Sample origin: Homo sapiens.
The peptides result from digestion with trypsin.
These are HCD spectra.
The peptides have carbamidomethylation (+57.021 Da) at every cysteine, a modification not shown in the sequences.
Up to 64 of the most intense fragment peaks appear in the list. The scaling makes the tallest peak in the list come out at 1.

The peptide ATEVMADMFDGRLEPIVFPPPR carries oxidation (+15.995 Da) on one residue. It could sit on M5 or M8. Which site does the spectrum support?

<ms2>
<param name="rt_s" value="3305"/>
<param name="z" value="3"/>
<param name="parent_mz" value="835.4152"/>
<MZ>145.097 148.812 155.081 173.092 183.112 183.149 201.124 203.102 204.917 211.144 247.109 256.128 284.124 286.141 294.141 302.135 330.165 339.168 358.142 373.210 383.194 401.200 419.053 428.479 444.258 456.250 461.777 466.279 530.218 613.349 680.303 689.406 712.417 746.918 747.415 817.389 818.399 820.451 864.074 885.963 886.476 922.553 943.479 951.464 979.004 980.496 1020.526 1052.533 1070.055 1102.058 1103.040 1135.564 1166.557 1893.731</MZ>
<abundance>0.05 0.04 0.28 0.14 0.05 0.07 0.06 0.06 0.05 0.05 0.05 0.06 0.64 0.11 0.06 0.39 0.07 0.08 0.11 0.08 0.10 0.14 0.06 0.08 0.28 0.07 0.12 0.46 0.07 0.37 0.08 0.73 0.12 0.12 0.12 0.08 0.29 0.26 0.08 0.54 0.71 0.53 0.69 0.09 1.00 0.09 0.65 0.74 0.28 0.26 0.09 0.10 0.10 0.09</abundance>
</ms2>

A modification at M5 accounts for y15++ at 885.963, y16++ at 943.479 and y17++ at 979.004, whereas one at M8 does not. site: M5 | peptide: ATEVM[+15.9949]ADMFDGRLEPIVFPPPR.

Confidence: almost certain
Fragment ions: 466.279 y4 | 613.349 y5 | 712.417 y6 | 922.553 y8 | 461.777 y8++ | 689.406 y12++ | 746.918 y13++ | 820.451 y14++ | 885.963 y15++ | 943.479 y16++ | 979.004 y17++ | 1052.533 y18++ | 1102.058 y19++ | 1166.557 y20++ | 173.092 b2 | 302.135 b3 | 401.200 b4 | 1020.526 y18-CH4SO++ | 1070.055 y19-CH4SO++ | 155.081 b2-H2O | 284.124 b3-H2O | 383.194 b4-H2O | 530.218 b5-H2O | 145.097 a2 | 373.210 a4 | 183.149 internal PI-CO | 211.144 internal PI | 247.109 internal VM[+15.9949] | 330.165 internal TEV | 747.415 y13++ M+1